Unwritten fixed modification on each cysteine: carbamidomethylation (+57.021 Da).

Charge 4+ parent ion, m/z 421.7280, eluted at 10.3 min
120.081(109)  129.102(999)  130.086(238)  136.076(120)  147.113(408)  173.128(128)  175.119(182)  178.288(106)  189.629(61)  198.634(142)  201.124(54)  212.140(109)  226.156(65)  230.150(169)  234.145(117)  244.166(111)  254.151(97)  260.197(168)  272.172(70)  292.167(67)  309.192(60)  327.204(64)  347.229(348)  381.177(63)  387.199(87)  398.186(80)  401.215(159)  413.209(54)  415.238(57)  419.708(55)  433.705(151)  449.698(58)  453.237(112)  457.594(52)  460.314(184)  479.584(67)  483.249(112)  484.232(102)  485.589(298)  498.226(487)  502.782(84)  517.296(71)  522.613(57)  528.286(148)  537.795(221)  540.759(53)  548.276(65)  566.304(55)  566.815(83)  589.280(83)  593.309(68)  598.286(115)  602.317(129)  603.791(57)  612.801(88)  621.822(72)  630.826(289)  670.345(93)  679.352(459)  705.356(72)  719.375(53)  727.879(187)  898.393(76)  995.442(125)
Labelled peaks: 129.102: y1-H2O, 679.352: y12++, 147.113: y1, 347.229: y3, 485.589: y13+++, 630.826: y11++, 130.086: y1-NH3, 537.795: y9++, 727.879: y13++, 460.314: y4, 230.150: b2, 260.197: y2, 528.286: y14+++, 602.317: y10++, 173.128: int IS-CO, 453.237: y12+++, 212.140: b2-H2O, 670.345: y12-H2O++, 612.801: b11++, 621.822: y11-H2O++, 593.309: y10-H2O++, 226.156: int KP, 548.276: b10++, 327.204: b3, 381.177: int PPGE, 309.192: b3-H2O, 603.791: b11-H2O++, 201.124: int IS
Peptide: TKPPGEEREAEISLK - high
Modifications: none | Elemental formula: C72H122N20O26 | Theoretical neutral mass: 1682.8839 Da | Matched intensity: 60% | Taxon: Mus musculus

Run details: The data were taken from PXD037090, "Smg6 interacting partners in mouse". Sample organism: Mus musculus. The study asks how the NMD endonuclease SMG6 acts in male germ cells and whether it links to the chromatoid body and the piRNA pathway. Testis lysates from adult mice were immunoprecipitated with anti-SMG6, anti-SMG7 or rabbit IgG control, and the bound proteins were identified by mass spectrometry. Proteins were proteolysed with trypsin. Instrument: LTQ Orbitrap Elite; fragmentation: HCD.